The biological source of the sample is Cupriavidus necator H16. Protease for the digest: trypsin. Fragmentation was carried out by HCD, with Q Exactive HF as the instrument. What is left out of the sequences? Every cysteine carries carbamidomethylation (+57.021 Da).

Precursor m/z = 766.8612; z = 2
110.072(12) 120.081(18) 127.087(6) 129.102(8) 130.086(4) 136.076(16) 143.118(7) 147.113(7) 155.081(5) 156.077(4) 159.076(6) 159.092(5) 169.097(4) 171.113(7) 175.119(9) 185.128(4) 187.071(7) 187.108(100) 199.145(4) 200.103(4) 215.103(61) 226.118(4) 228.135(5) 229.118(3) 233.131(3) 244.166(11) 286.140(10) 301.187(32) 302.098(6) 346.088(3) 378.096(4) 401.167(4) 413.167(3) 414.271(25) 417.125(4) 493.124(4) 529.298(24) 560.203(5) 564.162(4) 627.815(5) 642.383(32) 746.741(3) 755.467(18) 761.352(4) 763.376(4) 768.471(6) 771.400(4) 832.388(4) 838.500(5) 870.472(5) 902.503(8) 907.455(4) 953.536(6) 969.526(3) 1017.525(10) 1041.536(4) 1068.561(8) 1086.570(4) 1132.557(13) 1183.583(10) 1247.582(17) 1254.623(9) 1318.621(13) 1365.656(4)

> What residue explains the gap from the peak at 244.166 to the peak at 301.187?
Measured gap 57.021 versus residue mass 57.021: a match to glycine (G).

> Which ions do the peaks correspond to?
147.113 → y(1)
244.166 → y(2)
301.187 → y(3)
414.271 → y(4)
529.298 → y(5)
642.383 → y(6)
755.467 → y(7)
902.503 → y(8)
1017.525 → y(9)
1132.557 → y(10)
1247.582 → y(11)
1318.621 → y(12)
215.103 → b(2)
286.140 → b(3)
401.167 → b(4)
129.102 → y(1)-H2O
130.086 → y(1)-NH3
838.500 → y(8)-CH4SO
953.536 → y(9)-CH4SO
1068.561 → y(10)-CH4SO
1183.583 → y(11)-CH4SO
1254.623 → y(12)-CH4SO
187.108 → a(2)
127.087 → internal-GP-CO
143.118 → internal-VA-CO
155.081 → internal-GP
159.076 → internal-AD-CO
171.113 → internal-VA
187.071 → internal-AD
229.118 → internal-LD
302.098 → internal-ADD
346.088 → internal-DDD
378.096 → internal-DDM[+15.9949]
417.125 → internal-ADDD
493.124 → internal-DDDM[+15.9949]

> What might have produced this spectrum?
DVADDDM[+15.9949]ILDIGPK
Est. probability: 0.99

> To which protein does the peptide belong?
Phosphoglycerate kinase, chromosomal (cbbKC, P50319), residues 302 to 315 (other genes whose proteins hold it: 1).

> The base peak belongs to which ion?
What appears at m/z 187.108 is a(2), namely the first 2 residues (DV), charge 1+, minus CO.

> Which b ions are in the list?
b2, b3 and b4.

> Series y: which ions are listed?
y1, y2, y3, y4, y5, y6, y7, y8, y9, y10, y11 and y12.